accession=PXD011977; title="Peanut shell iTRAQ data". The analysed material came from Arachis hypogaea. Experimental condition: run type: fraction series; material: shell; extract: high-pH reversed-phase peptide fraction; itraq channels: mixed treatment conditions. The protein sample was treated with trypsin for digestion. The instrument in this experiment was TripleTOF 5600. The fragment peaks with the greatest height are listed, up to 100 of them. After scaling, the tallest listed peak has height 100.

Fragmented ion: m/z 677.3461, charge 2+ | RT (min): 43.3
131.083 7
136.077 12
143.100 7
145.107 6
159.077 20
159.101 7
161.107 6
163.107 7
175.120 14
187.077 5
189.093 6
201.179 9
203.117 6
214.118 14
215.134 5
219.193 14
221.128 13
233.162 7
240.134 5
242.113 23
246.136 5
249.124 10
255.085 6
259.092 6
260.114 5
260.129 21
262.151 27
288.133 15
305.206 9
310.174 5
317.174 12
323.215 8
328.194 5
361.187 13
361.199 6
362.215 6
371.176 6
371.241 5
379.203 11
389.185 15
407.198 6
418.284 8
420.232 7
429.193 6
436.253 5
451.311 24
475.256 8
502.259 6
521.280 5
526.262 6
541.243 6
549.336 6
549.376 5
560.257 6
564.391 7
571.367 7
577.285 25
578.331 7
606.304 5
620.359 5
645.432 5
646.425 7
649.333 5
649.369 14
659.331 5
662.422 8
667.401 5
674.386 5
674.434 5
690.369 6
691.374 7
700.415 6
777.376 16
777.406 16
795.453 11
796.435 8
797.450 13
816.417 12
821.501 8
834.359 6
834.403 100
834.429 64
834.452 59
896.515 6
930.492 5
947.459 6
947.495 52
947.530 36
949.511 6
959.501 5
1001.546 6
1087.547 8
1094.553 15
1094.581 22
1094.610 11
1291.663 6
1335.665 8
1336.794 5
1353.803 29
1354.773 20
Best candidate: TGTFLGSLWESR (near certain, 99%)
Chemical formula: C61H92N16O19; Intensity explained: 28%; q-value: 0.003; Stretches of unproven order: T1-G2, W9-E10
Matched peaks:
175.120 y1
262.151 y2
690.369 y5
777.376 y6
834.403 y7
947.495 y8
1094.553 y9
159.077 b2
407.198 b4
777.406 b8
560.257 y4-NH3
242.113 b3-H2O
389.185 b4-H2O
502.259 b5-H2O
131.083 a2